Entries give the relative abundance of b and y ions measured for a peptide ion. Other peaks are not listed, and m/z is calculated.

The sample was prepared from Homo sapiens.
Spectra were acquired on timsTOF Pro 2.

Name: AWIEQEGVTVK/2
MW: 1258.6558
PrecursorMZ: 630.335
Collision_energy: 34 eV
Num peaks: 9
258.124 792 b2
347.229 738 y3
371.208 876 b3
503.319 622 y5
628.309 768 b5
632.361 745 y6
760.420 976 y7
889.463 999 y8
1002.547 945 y9

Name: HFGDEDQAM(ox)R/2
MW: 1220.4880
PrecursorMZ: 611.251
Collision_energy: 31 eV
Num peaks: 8
285.135 292 b2
521.250 529 y4
636.277 999 y5
701.253 378 b6
765.320 54 y6
880.346 524 y7
937.368 545 y8
1084.436 454 y9

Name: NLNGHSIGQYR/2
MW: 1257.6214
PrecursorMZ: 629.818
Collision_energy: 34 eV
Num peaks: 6
523.262 196 y4
536.258 752 b5
723.378 670 y6
793.395 999 b8
917.459 632 y8
1031.502 600 y9

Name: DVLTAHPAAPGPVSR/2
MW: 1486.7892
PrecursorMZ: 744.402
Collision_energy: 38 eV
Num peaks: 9
328.187 628 b3
429.234 621 b4
612.346 770 y6
637.330 500 b6
683.383 972 y7
754.421 405 y8
851.473 999 y9
876.457 688 b9
988.532 945 y10

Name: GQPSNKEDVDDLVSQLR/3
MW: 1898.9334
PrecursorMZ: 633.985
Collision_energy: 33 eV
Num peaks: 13
416.262 589 y3
503.294 999 y4
593.255 55 b11^2
602.362 749 y5
715.446 330 y6
809.408 869 y14^2
830.473 435 y7
857.934 664 y15^2
945.500 604 y8
955.448 415 b9
1159.595 669 y10
1185.502 819 b11
1288.638 385 y11

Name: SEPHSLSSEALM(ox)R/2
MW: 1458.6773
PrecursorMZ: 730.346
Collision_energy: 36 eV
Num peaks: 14
322.154 732 y2
435.238 620 y3
451.194 639 b4
538.226 410 b5
651.310 838 b6
722.350 999 y6
738.342 509 b7
809.382 999 y7
825.374 838 b8
922.466 391 y8
954.416 267 b9
1146.557 664 y10
1243.610 707 y11
1285.573 726 b12

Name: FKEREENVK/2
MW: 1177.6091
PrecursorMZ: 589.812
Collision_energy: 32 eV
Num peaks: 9
360.224 668 y3
405.213 905 b3
690.357 591 b5
774.410 486 y6
819.400 629 b6
903.453 386 y7
933.442 618 b7
1031.548 149 y8
1032.511 999 b8

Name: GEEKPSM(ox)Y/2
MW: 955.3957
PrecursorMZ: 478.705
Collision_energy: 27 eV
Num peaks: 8
329.117 507 y2
416.149 606 y3
513.201 641 y4
541.262 691 b5
628.294 542 b6
641.296 999 y5
770.339 428 y6
775.329 751 b7

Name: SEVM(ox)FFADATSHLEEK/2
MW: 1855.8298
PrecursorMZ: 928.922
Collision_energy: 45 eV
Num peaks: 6
316.150 759 b3
463.186 639 b4
655.341 999 y5
843.421 546 y7
914.458 440 y8
1029.485 533 y9

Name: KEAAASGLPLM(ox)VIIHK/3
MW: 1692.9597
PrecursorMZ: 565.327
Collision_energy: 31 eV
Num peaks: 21
284.172 231 y2
378.725 420 y6^2
397.256 186 y3
413.227 337 b9^2
469.769 437 b10^2
471.256 214 b5
483.794 454 y8^2
510.340 406 y4
558.288 242 b6
568.847 403 y10^2
609.408 353 y5
615.310 999 b7
683.400 276 y13^2
728.394 256 b8
756.444 607 y6
783.440 273 y15^2
869.528 256 y7
938.531 267 b10
966.581 362 y8
1085.566 239 b11
1223.718 128 y11

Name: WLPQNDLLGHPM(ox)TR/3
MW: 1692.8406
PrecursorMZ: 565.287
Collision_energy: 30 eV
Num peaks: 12
276.167 65 y2
357.671 486 y6^2
423.202 245 y3
520.255 271 y4
585.290 374 y10^2
649.320 339 y11^2
657.314 239 y5
697.846 999 y12^2
714.335 277 y6
760.372 304 b13^2
827.419 218 y7
1169.573 209 y10

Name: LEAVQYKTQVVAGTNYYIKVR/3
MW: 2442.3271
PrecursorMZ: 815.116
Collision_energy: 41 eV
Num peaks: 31
243.134 556 b2
314.171 474 b3
402.282 449 y3
413.239 678 b4
421.250 912 y6^2
515.366 918 y4
531.285 545 b9^2
541.298 683 b5
557.306 714 y9^2
580.819 652 b10^2
592.825 963 y10^2
630.353 316 b11^2
642.359 999 y11^2
678.430 887 y5
704.361 678 b6
832.456 576 b7
841.493 958 y6
933.504 316 b8
952.025 474 y16^2
955.536 347 y7
1016.055 311 y17^2
1056.584 627 y8
1061.563 255 b9
1101.108 856 y19^2
1113.605 918 y9
1160.631 260 b10
1184.642 525 y10
1259.699 387 b11
1283.711 148 y11
1330.737 398 b12
1387.758 224 b13

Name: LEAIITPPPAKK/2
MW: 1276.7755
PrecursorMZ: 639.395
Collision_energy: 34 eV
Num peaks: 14
243.134 242 b2
314.171 537 b3
427.255 663 b4
443.298 356 y4
540.339 467 b5
540.350 544 y5
637.403 999 y6
641.387 184 b6
738.440 500 b7
738.451 520 y7
851.535 377 y8
964.619 291 y9
1035.656 430 y10
1164.699 266 y11